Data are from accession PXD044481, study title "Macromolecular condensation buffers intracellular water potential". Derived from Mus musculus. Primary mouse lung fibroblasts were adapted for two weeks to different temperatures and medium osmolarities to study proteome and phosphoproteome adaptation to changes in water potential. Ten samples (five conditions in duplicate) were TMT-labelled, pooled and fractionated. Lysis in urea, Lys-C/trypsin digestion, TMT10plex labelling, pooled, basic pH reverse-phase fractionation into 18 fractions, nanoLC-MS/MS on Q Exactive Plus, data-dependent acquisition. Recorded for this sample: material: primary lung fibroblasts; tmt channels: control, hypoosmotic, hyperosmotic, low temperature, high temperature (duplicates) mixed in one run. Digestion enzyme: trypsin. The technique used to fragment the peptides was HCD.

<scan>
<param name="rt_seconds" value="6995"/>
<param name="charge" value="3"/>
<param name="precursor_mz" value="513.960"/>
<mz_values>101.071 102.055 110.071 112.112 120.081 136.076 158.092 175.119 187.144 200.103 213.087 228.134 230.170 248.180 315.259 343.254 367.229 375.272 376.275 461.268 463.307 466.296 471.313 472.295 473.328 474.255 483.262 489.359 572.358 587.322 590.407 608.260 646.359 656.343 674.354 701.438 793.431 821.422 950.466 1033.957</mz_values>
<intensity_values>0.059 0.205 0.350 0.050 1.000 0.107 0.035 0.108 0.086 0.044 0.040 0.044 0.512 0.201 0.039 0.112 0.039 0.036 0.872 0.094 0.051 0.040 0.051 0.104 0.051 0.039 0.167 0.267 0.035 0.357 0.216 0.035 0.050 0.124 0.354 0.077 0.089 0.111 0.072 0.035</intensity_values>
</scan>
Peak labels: imm. F 120.081, y1 376.275, intact tag 230.170, b3 587.322, b4 674.354, y2 489.359, y3 590.407, imm. E 102.055, b4-H2O 656.343, b1 343.254, b5 821.422, b2 472.295, a5 793.431, y4-H2O 701.438, b6 950.466, a4 646.359, a1 315.259
Proposed sequence: [TMT6plex]-LEDSFETLK[TMT6plex] (prob. 0.99)
PTMs: a TMT 6/10/11-plex tag on the N-terminus and a TMT 6/10/11-plex tag on K9
Share of listed intensity explained: 72%
Taxon: Mus musculus
Stretches of unproven order: none